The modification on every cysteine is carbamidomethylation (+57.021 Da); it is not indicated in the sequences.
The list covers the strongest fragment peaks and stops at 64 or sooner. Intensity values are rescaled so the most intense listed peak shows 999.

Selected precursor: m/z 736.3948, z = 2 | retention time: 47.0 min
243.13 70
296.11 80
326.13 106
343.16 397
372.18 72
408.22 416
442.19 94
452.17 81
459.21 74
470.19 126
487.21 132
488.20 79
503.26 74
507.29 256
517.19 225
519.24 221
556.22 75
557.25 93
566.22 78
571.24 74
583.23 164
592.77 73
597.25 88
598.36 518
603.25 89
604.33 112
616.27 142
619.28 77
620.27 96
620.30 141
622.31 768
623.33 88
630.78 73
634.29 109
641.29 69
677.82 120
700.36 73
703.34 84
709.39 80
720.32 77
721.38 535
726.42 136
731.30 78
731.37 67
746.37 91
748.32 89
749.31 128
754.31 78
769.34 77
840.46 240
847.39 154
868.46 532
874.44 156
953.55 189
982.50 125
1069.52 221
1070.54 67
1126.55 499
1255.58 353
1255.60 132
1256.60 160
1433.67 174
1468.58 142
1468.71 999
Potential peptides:
1. LEEFLNQPVQVR (confident, 99%)
Modifications: none
Molecular formula: C66H106N18O20
Matched intensity: 16%
Bond coverage: 7 of 11
Measured neutral mass: 1470.775 Da
Stretches of unproven order: L1-E2, P8-V9, Q10-R12
Peak identities:
m/z 243.13: b2
m/z 372.18: b3
m/z 519.24: b4
m/z 598.36: y5
m/z 709.39: y6-NH3
m/z 726.42: y6
m/z 746.37: b6
m/z 840.46: y7
m/z 874.44: b7
m/z 953.55: y8
m/z 1070.54: b9
Another precursor seems to contribute: NVEGSNFVDVNFK [z=2] - b3 343.16, y3 408.22, y4 507.29, y5 622.31, y6 721.38, b7 748.32, b8 847.39, y7 868.46, y8 982.50, y9 1069.52, y10 1126.55, y11 1255.58

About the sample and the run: enzyme=trypsin.